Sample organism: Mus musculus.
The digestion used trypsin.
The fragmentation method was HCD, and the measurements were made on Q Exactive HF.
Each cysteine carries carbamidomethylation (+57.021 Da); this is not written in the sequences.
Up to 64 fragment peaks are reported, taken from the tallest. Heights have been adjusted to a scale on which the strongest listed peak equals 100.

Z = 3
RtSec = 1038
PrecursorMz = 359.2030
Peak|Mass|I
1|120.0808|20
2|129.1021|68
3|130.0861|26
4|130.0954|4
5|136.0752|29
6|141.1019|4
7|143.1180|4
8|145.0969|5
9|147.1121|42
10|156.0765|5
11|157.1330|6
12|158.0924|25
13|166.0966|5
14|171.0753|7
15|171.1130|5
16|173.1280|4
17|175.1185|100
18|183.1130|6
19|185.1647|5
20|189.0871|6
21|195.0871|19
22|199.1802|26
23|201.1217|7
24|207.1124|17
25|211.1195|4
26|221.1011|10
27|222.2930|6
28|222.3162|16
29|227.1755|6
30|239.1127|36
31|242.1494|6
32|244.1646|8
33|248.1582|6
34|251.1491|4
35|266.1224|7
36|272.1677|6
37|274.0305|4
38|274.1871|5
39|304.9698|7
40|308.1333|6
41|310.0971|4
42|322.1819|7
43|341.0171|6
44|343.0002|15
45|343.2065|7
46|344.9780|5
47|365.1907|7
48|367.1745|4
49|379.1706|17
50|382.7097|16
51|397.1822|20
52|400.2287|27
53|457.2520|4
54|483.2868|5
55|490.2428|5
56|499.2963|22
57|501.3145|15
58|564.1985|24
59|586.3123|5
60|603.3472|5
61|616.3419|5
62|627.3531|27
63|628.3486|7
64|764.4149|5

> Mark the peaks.
m/z 175.1185: y1
m/z 343.2065: y3
m/z 400.2287: y4
m/z 499.2963: y5
m/z 627.3531: y6
m/z 764.4149: y7
m/z 382.7097: y7^2+
m/z 158.0924: y1-17
m/z 365.1907: int. HQV

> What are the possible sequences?
IPTHQVGPAR, high, 99%

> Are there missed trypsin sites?
None.